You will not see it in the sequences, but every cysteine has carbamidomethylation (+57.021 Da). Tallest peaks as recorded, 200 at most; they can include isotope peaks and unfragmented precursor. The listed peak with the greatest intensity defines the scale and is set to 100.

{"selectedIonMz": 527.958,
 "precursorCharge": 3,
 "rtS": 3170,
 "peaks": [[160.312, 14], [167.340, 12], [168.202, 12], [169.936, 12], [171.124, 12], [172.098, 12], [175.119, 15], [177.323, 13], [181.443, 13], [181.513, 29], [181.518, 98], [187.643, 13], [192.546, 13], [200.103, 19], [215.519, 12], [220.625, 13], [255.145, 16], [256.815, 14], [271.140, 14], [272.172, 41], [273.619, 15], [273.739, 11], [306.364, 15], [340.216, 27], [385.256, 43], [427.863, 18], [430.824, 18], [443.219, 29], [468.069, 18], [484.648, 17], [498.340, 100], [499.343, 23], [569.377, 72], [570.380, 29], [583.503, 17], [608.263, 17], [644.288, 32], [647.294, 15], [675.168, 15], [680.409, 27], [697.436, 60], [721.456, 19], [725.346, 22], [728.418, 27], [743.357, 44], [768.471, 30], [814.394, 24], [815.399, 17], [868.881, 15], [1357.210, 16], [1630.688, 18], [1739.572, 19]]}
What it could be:
* QALESDVAAQALLPR (confident)
Modifications: none | Formula: C68H116N20O23 | Explained intensity: 50% | Backbone bonds with an ion: 10 of 14 | Taxon: Chlamydomonas reinhardtii | Observed mass: 1580.852 Da | Residues whose order the peaks leave open: Q1-A2, L3-D6
Fragment matches:
  175.119 y1
  200.103 b2
  255.145 y2-NH3
  271.140 AAQ internal
  272.172 y2
  385.256 y3
  498.340 y4
  499.343 y4+i
  569.377 y5
  570.380 y5+i
  644.288 b6
  680.409 y6-NH3
  697.436 y6
  725.346 b7-H2O
  743.357 b7
  768.471 y7
  814.394 b8
  815.399 b8+i

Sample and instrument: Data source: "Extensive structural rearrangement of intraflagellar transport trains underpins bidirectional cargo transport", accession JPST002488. The sample derives from Chlamydomonas reinhardtii. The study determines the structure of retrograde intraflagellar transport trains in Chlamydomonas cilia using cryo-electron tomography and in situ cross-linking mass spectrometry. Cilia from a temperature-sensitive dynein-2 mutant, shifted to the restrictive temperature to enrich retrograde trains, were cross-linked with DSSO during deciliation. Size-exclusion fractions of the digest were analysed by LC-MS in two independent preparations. Conditions of this sample: strain: CC-4422 (dhc1b-3, mt+); genotype: dhc1b-3 temperature-sensitive dynein-2 heavy chain mutant; material: cilia; treatment: 34 °C for 10 hours, in situ DSSO cross-linking; medium: Tris-acetate-phosphate (TAP); extract: DSSO cross-linked peptides, size exclusion chromatography fraction; fraction: SEC C4. Proteolytic enzyme: trypsin. Mass spectrometer: Orbitrap Eclipse.